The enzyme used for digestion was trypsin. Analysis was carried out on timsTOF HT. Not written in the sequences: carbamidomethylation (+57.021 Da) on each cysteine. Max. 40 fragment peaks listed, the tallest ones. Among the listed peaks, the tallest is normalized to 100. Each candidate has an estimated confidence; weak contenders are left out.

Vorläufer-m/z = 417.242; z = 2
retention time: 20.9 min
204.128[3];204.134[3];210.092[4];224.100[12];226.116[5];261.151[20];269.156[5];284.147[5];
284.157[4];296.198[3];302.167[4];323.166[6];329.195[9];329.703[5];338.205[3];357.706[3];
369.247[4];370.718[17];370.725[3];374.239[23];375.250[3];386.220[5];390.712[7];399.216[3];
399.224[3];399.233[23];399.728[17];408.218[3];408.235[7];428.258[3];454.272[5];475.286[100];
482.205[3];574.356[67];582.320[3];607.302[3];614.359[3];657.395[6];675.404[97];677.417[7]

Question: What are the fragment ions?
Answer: 475.29 (y5+); 675.40 (y7+); 574.36 (y6+); 374.24 (y4+); 261.15 (y3+); 329.20 (y7-H2O++); 408.24 (p-H2O++); 657.40 (y7-H2O+); 204.13 (y2+); 338.21 (y7++)

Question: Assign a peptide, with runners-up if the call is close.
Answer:
- GTTVTIGGK - near certain

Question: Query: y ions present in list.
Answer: y2, y3, y4, y5, y6 and y7.